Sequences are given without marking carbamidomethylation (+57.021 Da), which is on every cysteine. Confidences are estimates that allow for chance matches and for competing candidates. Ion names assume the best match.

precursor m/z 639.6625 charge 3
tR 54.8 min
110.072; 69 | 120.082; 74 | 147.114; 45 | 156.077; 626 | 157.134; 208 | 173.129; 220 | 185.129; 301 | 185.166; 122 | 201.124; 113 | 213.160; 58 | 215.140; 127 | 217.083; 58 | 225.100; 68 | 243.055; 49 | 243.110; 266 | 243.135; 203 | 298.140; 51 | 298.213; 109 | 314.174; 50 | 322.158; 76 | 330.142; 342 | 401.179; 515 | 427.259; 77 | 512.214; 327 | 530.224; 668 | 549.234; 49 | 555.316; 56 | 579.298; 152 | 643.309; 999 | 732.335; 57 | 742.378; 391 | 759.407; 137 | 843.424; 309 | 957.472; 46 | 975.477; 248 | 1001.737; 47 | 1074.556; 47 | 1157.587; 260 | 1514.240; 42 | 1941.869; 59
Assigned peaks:
mz,ion
156.077,y1 +H
243.110,y2 +S
330.142,y3 +S
401.179,y4 +A
530.224,y5 +E
643.309,y6 +L
322.158,y6++
742.378,y7 +V
843.424,y8 +T
185.129,b2 +AL
298.213,b3 +L
427.259,b4 +E
555.316,b5 +Q
759.407,b7 +GF
975.477,b9 +TD
1074.556,b10 +V
225.100,y2-H2O
512.214,y5-H2O
957.472,b9-H2O
1157.587,b11-H2O
157.134,a2
173.129,internal VT-CO
185.166,internal VL-CO
201.124,internal VT
213.160,internal VL
215.140,internal LE-CO
217.083,internal TD
243.135,internal LE
314.174,internal LEA
110.072,H immonium
120.082,F immonium
Possible identities:
  ALLEQGFTDVTVLEASSH	99%
Precursor error: +6.7 ppm
Source protein: Spermine oxidase (SMOX, Q9NWM0)
Organism: Homo sapiens
Observed mass: 1915.966 Da

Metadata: The biological material was derived from Homo sapiens. The peptide ions were fragmented by HCD.